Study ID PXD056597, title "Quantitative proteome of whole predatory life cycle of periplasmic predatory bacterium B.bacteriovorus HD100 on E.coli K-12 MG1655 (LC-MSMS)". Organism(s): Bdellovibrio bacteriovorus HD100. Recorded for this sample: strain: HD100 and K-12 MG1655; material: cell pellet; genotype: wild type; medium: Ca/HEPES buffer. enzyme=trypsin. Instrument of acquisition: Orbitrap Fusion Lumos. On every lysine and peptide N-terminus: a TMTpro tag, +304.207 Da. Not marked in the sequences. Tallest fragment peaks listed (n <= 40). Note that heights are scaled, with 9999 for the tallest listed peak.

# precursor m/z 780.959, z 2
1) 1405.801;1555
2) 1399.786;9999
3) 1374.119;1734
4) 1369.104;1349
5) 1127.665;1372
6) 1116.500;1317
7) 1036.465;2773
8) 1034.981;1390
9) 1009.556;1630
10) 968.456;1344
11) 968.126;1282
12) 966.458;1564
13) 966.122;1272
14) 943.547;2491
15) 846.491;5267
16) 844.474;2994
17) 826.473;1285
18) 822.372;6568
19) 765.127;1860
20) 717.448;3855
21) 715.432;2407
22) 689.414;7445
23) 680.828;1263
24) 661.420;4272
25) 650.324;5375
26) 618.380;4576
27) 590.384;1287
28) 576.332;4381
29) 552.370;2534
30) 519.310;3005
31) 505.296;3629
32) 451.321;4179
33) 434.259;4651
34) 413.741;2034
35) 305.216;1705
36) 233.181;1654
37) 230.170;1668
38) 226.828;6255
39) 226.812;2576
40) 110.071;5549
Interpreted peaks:
305.216 → cleaved tag
434.259 → b1
451.321 → y1
505.296 → b2
552.370 → y2
590.384 → a3
618.380 → b3
715.432 → y3
717.448 → b4
826.473 → y4-H2O
844.474 → y4
846.491 → b5
943.547 → y5
1009.556 → b6
1127.665 → y7
Peptide: EALVEYTK - 0.99
PTMs: only the fixed ones
Elemental formula: C59[13C]14H119N11[15N]4O21
Theoretical neutral mass: 1559.9056 Da
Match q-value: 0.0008
From protein: DUF4142 domain-containing protein (Bd0172, Q6MRB8)
Residues whose order the peaks leave open: none